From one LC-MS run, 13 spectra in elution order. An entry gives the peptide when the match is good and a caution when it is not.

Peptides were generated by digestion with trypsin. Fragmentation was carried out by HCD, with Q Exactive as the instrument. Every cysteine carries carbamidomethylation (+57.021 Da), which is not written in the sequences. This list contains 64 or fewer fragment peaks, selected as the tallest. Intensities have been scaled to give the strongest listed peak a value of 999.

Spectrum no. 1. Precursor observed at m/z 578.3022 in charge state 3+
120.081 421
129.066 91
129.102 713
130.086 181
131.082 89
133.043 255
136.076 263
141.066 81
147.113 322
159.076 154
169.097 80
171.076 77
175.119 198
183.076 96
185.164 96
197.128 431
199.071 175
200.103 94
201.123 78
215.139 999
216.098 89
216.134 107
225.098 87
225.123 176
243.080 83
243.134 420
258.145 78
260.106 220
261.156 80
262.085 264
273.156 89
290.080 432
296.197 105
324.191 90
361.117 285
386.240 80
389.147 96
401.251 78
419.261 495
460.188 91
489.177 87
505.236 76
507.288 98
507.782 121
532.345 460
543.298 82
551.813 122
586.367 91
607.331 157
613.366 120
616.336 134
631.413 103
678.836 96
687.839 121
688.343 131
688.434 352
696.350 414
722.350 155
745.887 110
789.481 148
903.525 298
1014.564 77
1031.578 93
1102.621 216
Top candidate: ELVCEAQNTGVIGSKK
Assignment confidence: confident
Modified residues: only the fixed ones; Order not shown by the fragments: E1-L2, G13-K15
Assignments:
215.139: a2
129.102: y1-18
419.261: y4
532.345: y5
290.080: int CE
243.134: b2
696.350: y13^2
688.434: y7
147.113: y1
903.525: y9
361.117: int CEA
262.085: int CE-28
133.043: imm(C(cam))
260.106: int VC
1102.621: y11
130.086: y1-17
225.123: b2-18
607.331: y12-18^2
159.076: int TG
789.481: y8
616.336: y12^2
688.343: y13-17^2 M+1
551.813: y11^2
687.839: y13-17^2
507.782: y10-17^2
745.887: y14^2
216.134: int SK
631.413: y6
507.288: y10-18^2
389.147: int VCE
200.103: int AQ
1031.578: y10
460.188: int VCEA
324.191: b3-18
216.098: int NT
131.082: int TG-28
273.156: int GSK
489.177: int CEAQ
543.298: y11-17^2
141.066: int TG-18
386.240: y8-18^2
401.251: y4-18
258.145: int TGV
1014.564: y10-17

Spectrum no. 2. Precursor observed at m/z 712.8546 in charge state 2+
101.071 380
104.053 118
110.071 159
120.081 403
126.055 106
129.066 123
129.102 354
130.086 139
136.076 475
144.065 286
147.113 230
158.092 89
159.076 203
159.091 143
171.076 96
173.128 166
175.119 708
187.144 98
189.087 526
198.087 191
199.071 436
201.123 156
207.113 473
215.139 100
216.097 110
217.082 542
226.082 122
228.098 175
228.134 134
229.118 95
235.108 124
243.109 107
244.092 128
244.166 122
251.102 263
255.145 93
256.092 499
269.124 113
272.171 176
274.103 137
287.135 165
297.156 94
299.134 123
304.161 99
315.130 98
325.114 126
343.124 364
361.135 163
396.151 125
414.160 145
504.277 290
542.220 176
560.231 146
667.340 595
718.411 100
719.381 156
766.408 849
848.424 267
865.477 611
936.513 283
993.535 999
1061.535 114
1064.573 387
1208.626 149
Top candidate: DTGSAGAVVYSIER
Assignment confidence: confident
Modified residues: none; Order not shown by the fragments: D1-T2, S11-I12
Assignments:
993.535: y9
766.408: y6
175.119: y1
865.477: y7
667.340: y5
217.082: b2
189.087: a2
256.092: b3-18
136.076: imm(Y)
199.071: b2-18
1064.573: y10
101.071: int AG-28
343.124: b4-18
504.277: y4
936.513: y8
251.102: int YS
159.076: int TG
198.087: int GSA-18
542.220: b7-18
173.128: int SI-28
287.135: y2-17
361.135: b4
201.123: int SI
1208.626: y12
560.231: b7
414.160: b5-18
274.103: b3
228.134: int GAV
129.066: int AG
216.097: int GSA
304.161: y2
158.092: y1-17

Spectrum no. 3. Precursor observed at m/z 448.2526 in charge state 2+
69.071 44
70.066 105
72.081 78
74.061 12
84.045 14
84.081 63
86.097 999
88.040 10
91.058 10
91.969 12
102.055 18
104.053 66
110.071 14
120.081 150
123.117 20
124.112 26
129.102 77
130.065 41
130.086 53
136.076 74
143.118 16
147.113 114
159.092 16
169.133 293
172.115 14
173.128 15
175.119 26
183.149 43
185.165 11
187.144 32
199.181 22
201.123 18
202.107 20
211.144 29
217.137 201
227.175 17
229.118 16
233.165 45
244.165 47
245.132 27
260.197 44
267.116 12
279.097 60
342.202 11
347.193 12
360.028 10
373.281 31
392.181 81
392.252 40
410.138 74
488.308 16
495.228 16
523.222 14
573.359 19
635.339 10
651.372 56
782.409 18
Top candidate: IMYDLLK
Assignment confidence: possible
Also possible: IMYDLIK (possible)
I/L variants: identical fragment masses.
Assignments (best match):
86.097: imm(L/I)
217.137: a2
147.113: y1
392.181: int YDL
129.102: y1-18
410.138: int MYD
136.076: imm(Y)
104.053: imm(M)
84.081: imm(K-17)
279.097: int YD
651.372: y5
130.086: y1-17
260.197: y2
373.281: y3
245.132: b2
199.181: int LL-28
782.409: y6
201.123: int DL-28
227.175: int LL
488.308: y4
495.228: a4
229.118: int DL
523.222: b4
342.202: int DLL
88.040: imm(D)

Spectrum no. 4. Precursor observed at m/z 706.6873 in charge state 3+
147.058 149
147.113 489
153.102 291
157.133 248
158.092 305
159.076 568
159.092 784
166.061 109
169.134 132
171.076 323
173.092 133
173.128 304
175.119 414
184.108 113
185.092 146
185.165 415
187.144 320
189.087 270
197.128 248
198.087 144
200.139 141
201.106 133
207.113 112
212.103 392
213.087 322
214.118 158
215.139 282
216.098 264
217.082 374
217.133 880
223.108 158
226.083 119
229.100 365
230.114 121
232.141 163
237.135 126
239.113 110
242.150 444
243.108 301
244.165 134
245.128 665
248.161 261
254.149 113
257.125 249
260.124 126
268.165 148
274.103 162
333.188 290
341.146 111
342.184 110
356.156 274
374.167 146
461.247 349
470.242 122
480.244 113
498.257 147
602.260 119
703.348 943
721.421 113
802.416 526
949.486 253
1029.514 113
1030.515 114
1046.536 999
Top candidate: TGTNPMLQQTPFVNQQTGR
Assignment confidence: confident
Modified residues: none; Order not shown by the fragments: T1-G2, P5-M6, L7-T10, N14-Q15
Assignments:
1046.536: y9
703.348: y6
159.076: b2
802.416: y7
175.119: y1
461.247: y4
158.092: y1-17
333.188: y3
356.156: b4-18
949.486: y8
232.141: y2
374.167: b4
260.124: b3
470.242: int PMLQ
602.260: b6
1030.515: y9-17 M+1
1029.514: y9-17
342.184: int PML

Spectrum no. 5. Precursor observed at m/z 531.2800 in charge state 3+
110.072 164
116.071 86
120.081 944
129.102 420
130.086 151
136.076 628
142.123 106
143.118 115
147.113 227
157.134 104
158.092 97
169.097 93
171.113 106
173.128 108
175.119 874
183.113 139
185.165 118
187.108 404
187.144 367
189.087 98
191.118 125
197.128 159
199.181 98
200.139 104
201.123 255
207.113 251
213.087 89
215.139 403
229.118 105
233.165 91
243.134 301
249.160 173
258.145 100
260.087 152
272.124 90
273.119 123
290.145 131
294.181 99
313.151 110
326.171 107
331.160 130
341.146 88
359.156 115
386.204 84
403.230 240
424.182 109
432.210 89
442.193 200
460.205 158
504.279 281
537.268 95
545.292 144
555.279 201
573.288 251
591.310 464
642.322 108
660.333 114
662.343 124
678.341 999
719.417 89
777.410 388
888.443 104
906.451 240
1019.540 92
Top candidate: ITSDGVIEVSSTLDR
Assignment confidence: confident
Modified residues: none; Order not shown by the fragments: I1-T2, S3-V6
Assignments:
678.341: y6
175.119: y1
591.310: y5
187.108: int VS
215.139: b2
777.410: y7
187.144: a2
243.134: int IE
504.279: y4
201.123: int EV-28
573.288: b6
403.230: y3
906.451: y8
555.279: b6-18
197.128: b2-18
260.087: int SDG
545.292: a6
290.145: y2
331.160: y6-17^2
273.119: y2-17
359.156: int SDGV
660.333: y6-18
229.118: int EV
888.443: y8-18
189.087: int TS
158.092: y1-17
169.097: int VS-18
1019.540: y9
272.124: int DGV
386.204: y3-17

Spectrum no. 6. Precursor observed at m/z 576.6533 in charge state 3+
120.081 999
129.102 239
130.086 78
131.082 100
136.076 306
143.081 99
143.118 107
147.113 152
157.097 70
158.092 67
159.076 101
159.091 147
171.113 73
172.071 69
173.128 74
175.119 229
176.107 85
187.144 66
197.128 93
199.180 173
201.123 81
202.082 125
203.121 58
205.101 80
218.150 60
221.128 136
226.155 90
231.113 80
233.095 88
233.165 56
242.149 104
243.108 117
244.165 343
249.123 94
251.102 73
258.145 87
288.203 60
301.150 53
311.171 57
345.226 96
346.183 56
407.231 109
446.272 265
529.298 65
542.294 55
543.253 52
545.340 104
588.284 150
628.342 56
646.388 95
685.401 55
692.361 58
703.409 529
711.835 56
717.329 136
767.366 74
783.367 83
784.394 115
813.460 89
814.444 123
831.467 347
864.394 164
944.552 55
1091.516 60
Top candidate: AAVSNVGNALQGTVTGLR
Assignment confidence: confident
Modified residues: none; Order not shown by the fragments: S4-V6, G7-A9
Assignments:
703.409: y7
831.467: y8
446.272: y4
175.119: y1
814.444: y8-17
243.108: int GNA
784.394: b9
407.231: y8-18^2
545.340: y5
242.149: b3
143.081: b2
345.226: y3
646.388: y6
813.460: y8-18
258.145: int AVS
767.366: b9-17
158.092: y1-17
288.203: y2
311.171: b4-18
685.401: y7-18
944.552: y9
542.294: b6
301.150: int VSN

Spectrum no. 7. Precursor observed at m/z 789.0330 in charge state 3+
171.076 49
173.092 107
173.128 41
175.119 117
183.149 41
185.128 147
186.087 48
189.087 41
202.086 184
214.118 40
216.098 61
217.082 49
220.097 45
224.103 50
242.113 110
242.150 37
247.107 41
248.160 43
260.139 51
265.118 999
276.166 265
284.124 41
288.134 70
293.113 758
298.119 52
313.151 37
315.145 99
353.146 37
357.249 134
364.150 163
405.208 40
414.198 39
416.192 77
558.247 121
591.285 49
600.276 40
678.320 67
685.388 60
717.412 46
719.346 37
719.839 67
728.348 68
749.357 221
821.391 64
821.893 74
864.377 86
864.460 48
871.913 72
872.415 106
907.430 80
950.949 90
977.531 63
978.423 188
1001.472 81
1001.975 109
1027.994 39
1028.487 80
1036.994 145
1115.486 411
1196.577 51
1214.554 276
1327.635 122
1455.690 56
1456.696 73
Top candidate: YEATSATWQIVHNDASWETR
Assignment confidence: confident
Modified residues: none; Order not shown by the fragments: Y1-E2
Assignments:
265.118: a2
293.113: b2
1115.486: y9
1214.554: y10
276.166: y2
749.357: y6
978.423: y8
364.150: b3
1036.994: y18^2
1327.635: y11
558.247: y9^2
175.119: y1
1001.975: y17^2 M+1
173.092: int AT
872.415: y14^2 M+1
315.145: int WQ
950.949: y16^2
864.377: y7
1001.472: y17^2
1028.487: y18-17^2
907.430: y15^2
416.192: int TWQ
821.893: y13^2 M+1
1456.696: y12 M+1
871.913: y14^2
288.134: int TW
728.348: y12^2
719.839: y12-17^2
678.320: y5
821.391: y13^2
1455.690: y12
260.139: int TW-28
171.076: int TS-18
591.285: y4
189.087: int TS
405.208: y3
1027.994: y18-18^2
242.150: int QI
719.346: y12-18^2

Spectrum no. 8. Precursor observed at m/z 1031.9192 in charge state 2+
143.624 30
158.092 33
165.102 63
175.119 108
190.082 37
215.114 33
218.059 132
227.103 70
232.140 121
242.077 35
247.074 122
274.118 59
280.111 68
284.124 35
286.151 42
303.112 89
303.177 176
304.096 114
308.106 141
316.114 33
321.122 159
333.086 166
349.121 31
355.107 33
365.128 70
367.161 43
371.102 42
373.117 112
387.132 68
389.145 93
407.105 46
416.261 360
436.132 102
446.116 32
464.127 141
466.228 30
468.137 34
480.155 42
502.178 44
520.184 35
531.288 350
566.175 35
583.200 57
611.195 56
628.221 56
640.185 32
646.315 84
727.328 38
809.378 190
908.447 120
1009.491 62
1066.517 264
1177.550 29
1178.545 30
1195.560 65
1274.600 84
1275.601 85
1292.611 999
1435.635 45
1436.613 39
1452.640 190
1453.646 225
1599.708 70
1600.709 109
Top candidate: MDGCFCPEGTVYDDIAGR
Assignment confidence: confident
Modified residues: only the fixed ones; Order not shown by the fragments: M1-D2
Assignments:
1292.611: y12
416.261: y4
531.288: y5
1066.517: y10
1453.646: y13 M+1
809.378: y7
1452.640: y13
303.177: y3
333.086: int DGC
464.127: b4
308.106: int CF
218.059: int GC
247.074: b2
232.140: y2
908.447: y8
304.096: b3
1600.709: y14 M+1
175.119: y1
436.132: a4
1275.601: y12-18 M+1
646.315: y6
1274.600: y12-18
365.128: int GCF
227.103: int PE
1599.708: y14
387.132: int CPE
280.111: int CF-28
1195.560: y11
1009.491: y9
583.200: a5
611.195: b5
286.151: y3-17
480.155: int DGCF
284.124: int PEG
468.137: int CFC
215.114: y2-17
158.092: y1-17
446.116: b4-18
1178.545: y11-18 M+1
1177.550: y11-18

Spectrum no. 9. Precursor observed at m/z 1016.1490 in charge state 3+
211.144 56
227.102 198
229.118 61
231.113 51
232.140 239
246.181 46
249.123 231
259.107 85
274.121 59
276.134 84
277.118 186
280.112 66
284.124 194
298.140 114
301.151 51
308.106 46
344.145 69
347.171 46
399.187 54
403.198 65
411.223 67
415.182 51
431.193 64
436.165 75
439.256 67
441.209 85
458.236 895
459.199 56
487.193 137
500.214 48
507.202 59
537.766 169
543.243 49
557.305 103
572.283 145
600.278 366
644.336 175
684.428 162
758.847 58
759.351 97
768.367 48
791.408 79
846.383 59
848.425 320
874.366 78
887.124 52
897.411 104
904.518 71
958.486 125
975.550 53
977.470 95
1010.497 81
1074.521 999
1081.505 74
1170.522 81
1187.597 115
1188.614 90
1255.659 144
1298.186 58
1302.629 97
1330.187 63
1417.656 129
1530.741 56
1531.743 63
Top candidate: YEGHIPAELCFQALDDLPEGFSVPEGR
Assignment confidence: confident
Modified residues: only the fixed ones; Order not shown by the fragments: Y1-H4, P6-A7, F11-A13, P24-E25, G26-R27
Assignments:
1074.521: y10
458.236: y4
600.278: b5
848.425: y8
232.140: y2
227.102: int PE
284.124: int PEG
644.336: y6
537.766: y10^2
572.283: a5
487.193: b4
1417.656: y13
1187.597: y11
298.140: int PAE
897.411: b8
557.305: y5
759.351: b13^2 M+1
1302.629: y12
977.470: y9
441.209: y4-17
276.134: int FQ
1170.522: b10
1010.497: b9
791.408: y7
436.165: int CFQ
344.145: int LDD
411.223: int IPAE
280.112: int CF-28
431.193: int PEGF
1531.743: y14 M+1
229.118: int LD
507.202: int CFQA
274.121: int LC
758.847: b13^2
1530.741: y14
211.144: int IP
459.199: a4
415.182: int ALDD
768.367: b7
347.171: int FQA
308.106: int CF

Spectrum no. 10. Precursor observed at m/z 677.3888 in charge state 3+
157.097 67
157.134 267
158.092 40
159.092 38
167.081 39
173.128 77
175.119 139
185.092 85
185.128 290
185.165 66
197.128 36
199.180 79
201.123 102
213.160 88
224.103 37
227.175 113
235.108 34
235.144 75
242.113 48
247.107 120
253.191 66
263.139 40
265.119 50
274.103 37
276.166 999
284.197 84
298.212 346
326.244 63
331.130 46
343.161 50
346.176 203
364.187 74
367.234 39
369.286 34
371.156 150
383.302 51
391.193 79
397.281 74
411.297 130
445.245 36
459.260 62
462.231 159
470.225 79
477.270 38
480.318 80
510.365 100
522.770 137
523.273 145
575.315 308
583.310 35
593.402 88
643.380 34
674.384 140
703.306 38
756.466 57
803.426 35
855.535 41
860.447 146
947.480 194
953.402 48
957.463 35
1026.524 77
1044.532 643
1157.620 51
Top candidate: ALLLVYTVLPSGEVIADTR
Assignment confidence: confident
Modified residues: none; Order not shown by the fragments: A1-L2, Y6-V8
Assignments:
276.166: y2
1044.532: y10
298.212: b3
575.315: y5
185.128: b2
157.134: a2
346.176: int VYT-18
947.480: y9
462.231: y4
371.156: int PSGE
860.447: y8
523.273: y10^2 M+1
674.384: y6
175.119: y1
522.770: y10^2
411.297: b4
247.107: int YT-18
227.175: int LL
201.123: int TV
510.365: b5
213.160: int LV
185.092: int PS
284.197: int VIA
391.193: y3
470.225: int PSGEV
199.180: int LL-28
173.128: int TV-28
1026.524: y10-18
235.144: int VY-28
364.187: int VYT
157.097: int PS-28
185.165: int LV-28
326.244: int LLV
756.466: b7-18
383.302: a4
1157.620: y11
265.119: int YT
242.113: int PSG
855.535: b8-18
158.092: y1-17
263.139: int VY
167.081: int PS-18
477.270: int LVYT
274.103: int SGE
224.103: int PSG-18
583.310: int PSGEVI
803.426: y7

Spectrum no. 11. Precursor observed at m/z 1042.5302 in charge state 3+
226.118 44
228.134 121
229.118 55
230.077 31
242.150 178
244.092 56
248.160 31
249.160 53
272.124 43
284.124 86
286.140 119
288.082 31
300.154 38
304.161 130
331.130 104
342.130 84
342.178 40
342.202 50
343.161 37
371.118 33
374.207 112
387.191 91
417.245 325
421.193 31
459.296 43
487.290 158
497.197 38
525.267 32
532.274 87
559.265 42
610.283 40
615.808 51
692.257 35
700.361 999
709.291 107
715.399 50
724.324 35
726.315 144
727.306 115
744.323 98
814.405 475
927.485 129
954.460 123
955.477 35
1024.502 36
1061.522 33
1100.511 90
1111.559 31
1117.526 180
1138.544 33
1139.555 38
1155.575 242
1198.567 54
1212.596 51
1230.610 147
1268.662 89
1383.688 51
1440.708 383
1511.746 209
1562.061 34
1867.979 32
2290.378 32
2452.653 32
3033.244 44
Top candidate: GAGTNGNTAPLYIIDGVAGDINNLNPADIER
Assignment confidence: probable
Modified residues: none; Order not shown by the fragments: G1-A9, P10-L11, I14-V17, P26-A27, E30-R31
Assignments:
700.361: y6
814.405: y7
1440.708: y13
417.245: y3
1155.575: y10
1511.746: y14
1117.526: b12
487.290: int PLYI
1230.610: b13
726.315: b9-18
304.161: y2
927.485: y8
954.460: b11
228.134: int IN
286.140: int IDG
727.306: b9-17
374.207: int PLY
744.323: b9
1100.511: b12-17
1268.662: y11
532.274: y4
284.124: int PAD
244.092: int AGD
229.118: int ID
1383.688: y12
1212.596: b13-18
342.202: int IID
715.399: int PLYIID
272.124: int DGV
342.178: int INN
1139.555: y10-17 M+1
300.154: int ADI
343.161: int DIN
1024.502: y9-17
1138.544: y10-17

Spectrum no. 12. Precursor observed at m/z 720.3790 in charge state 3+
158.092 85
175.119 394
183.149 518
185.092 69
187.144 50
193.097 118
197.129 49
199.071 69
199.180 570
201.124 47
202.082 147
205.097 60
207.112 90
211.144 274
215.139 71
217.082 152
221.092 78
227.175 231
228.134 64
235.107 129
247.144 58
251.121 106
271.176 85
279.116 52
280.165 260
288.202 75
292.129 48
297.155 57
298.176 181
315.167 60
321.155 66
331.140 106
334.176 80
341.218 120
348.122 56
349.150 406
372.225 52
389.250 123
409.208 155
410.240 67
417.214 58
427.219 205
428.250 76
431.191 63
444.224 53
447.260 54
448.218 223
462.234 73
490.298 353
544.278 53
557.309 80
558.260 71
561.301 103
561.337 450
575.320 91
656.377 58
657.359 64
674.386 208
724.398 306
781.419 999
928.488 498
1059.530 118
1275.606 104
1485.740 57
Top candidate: IINSFVPLSEMFGYATTLR
Assignment confidence: confident
Modified residues: none; Order not shown by the fragments: P7-L8, S9-E10
Assignments:
781.419: y7
199.180: a2
183.149: int PL-28
928.488: y8
561.337: y5
349.150: int NSF
175.119: y1
490.298: y4
724.398: y6
211.144: int PL
280.165: int PLS-18
227.175: b2
448.218: int NSFV
674.386: b6
427.219: int PLSE
298.176: int PLS
217.082: int SE
202.082: int NS
235.107: int SF
389.250: y3
341.218: b3
1059.530: y9
193.097: int GY-28
251.121: int MF-28
331.140: int NSF-18
1275.606: y11
575.320: b5
207.112: int SF-28
158.092: y1-17
271.176: y2-17
334.176: int SFV
557.309: b5-18
221.092: int GY
428.250: b4
288.202: y2
462.234: int INSF
558.260: int PLSEM
215.139: int TL
199.071: int SE-18
410.240: b4-18
657.359: b6-17
228.134: int IN
315.167: int INS
205.097: int FG
247.144: int FV
656.377: b6-18
297.155: int INS-18
1485.740: y13
348.122: int SEM
279.116: int MF
372.225: y3-17
187.144: int TL-28
197.129: int VP
292.129: int GYA
201.124: int LS

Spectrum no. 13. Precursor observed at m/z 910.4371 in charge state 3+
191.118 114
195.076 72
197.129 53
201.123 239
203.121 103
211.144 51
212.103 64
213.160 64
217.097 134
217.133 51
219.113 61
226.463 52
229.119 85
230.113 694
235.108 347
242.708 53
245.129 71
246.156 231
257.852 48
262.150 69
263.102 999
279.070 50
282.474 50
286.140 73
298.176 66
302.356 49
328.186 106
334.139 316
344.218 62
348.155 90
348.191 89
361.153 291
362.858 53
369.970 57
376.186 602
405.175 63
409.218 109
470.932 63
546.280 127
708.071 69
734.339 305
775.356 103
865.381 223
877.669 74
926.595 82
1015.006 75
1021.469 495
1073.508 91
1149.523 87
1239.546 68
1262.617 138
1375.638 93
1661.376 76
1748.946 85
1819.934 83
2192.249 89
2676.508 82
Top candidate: FDLVTQMVGEFAELQGVMGMHYAR
Assignment confidence: probable
Modified residues: none; Order not shown by the fragments: F1-D2, V4-E13, G16-V17, G19-M20, A23-R24
Assignments:
263.102: b2
230.113: int TQ
376.186: b3
1021.469: y9
235.108: a2
334.139: int GEF
734.339: y6
361.153: int TQM
201.123: int VT
246.156: y2
865.381: y7
1262.617: y11
546.280: y4
191.118: int FA-28
409.218: y3
328.186: int DLV
348.155: int EFA
348.191: a3
1149.523: y10
229.119: int DL
286.140: int VGE
212.103: int TQ-18
213.160: int LV
405.175: int GEFA
219.113: int FA